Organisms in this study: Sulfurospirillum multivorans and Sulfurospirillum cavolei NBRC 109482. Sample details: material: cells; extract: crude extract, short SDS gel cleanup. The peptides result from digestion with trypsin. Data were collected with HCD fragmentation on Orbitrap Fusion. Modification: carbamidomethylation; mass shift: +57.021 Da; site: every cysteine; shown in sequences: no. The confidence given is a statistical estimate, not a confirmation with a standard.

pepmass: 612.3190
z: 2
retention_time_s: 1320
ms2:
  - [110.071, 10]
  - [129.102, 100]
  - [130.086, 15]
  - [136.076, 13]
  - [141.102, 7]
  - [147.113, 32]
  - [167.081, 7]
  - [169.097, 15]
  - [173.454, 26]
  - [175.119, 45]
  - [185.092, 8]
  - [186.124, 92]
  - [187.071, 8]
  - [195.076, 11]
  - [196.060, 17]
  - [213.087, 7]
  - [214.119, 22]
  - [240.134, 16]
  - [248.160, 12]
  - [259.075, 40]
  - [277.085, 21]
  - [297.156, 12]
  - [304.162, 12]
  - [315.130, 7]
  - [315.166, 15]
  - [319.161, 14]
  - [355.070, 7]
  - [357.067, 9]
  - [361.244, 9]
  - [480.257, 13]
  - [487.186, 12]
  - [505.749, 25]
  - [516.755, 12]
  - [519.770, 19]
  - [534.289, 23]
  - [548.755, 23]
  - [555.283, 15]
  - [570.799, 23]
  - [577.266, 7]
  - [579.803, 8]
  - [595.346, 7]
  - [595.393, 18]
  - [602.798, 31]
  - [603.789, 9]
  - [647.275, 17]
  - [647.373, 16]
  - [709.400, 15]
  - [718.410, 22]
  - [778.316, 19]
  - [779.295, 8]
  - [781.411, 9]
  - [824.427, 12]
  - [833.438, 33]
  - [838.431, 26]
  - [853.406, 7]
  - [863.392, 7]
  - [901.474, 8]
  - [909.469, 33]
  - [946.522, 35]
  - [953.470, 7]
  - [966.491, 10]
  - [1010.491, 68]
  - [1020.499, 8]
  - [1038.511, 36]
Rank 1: GKEAGGEAYLTK - almost certain, 99%
Modified residues: none | Theoretical neutral mass: 1222.6194 Da | Precursor mass error: +3.3 ppm | Bonds covered: 8 of 11 | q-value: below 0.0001 | Measured neutral mass: 1222.623 Da
Ions assigned:
129.102  y_1-H2O
186.124  b_2
1038.511  y_10
909.469  y_9
147.113  y_1
838.431  y_8
315.166  b_3
169.097  b_2-NH3
130.086  y_1-NH3
136.076  imm. Y
248.160  y_2
297.156  b_3-H2O
361.244  y_3
781.411  y_7
1020.499  y_10-H2O
863.392  b_9
315.130  int EAGG
595.346  y_5